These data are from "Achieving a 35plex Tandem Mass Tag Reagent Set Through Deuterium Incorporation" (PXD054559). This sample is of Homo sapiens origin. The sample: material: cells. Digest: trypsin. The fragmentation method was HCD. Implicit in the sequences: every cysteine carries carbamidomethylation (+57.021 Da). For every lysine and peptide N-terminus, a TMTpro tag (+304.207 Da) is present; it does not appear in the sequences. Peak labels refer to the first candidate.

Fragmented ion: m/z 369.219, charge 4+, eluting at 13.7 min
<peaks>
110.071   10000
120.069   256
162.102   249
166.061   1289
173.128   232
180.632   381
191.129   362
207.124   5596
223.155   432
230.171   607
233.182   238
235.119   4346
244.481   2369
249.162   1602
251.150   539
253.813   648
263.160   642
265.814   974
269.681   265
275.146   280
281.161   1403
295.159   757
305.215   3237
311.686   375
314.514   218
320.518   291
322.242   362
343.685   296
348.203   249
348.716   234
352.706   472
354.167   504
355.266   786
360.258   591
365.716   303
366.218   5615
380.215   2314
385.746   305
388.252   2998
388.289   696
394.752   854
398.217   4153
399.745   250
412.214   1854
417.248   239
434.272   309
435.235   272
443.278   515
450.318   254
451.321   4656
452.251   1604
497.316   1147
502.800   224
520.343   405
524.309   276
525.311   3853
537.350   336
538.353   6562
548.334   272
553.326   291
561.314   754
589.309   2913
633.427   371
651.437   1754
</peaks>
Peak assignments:
y1+ +K	451.32
y2+ +S	538.35
y2++	269.68
y3+ +L	651.44
y4++ +H	394.75
y5++ +P	443.28
b1+ +M(+15.99)	452.25
b2+ +H	589.31
b2++	295.16
b3++ +P	343.69
b4++ +H	412.21
b4+++	275.15
y2-H2O+	520.34
y3-H2O+	633.43
y4-H2O++	385.75
y5-H2O++	434.27
y6-H2O++	502.80
b2-CH4SO+	525.31
a2+	561.31
internal-PHL	348.20
internal-PHLS	435.24
H immonium	110.07
tag ion	305.22
Ranked matches:
- M(+15.99)HPHLSK (almost certain)
PTMs: oxidation on M1; Protein match: RNA-binding protein with serine-rich domain 1 (RNPS1, Q15287); Location: 197-203; Organism: Homo sapiens